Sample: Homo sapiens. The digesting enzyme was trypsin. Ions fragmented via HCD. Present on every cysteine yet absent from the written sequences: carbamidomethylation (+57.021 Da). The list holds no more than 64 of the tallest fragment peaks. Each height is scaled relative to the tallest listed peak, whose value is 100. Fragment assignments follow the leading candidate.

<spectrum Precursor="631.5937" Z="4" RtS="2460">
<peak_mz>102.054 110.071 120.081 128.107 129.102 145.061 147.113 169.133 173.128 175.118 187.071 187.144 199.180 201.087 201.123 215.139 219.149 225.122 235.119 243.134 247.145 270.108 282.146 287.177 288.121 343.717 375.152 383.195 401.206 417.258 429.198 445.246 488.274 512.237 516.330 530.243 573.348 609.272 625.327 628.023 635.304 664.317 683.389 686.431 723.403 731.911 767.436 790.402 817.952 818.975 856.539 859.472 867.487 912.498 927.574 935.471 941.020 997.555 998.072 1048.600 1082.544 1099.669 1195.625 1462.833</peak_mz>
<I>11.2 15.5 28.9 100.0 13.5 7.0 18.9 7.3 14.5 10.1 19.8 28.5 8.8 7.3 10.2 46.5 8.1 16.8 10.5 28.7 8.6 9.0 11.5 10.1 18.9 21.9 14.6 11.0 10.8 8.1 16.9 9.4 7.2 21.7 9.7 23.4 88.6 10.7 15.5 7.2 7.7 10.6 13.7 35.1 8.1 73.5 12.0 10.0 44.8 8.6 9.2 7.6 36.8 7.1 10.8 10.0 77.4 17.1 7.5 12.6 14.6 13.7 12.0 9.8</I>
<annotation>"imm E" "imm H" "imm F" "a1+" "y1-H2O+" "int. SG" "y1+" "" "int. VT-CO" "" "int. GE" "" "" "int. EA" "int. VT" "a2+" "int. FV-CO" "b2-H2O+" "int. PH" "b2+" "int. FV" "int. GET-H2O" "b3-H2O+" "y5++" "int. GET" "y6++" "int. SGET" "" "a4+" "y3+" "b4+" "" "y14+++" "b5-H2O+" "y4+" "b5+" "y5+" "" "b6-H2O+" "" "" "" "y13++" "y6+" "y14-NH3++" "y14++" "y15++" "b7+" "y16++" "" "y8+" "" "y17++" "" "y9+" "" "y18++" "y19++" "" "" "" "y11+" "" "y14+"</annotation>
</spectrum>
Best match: (+42.01)-ISGETIFVTAPHEATAGIIGVNRK (very strong)
PTMs: acetylation on the N-terminus
Theoretical neutral mass: 2522.3493 Da
Precursor mass error: -1.4 ppm
Explained intensity: 84%
Species: Homo sapiens
Observed mass: 2522.346 Da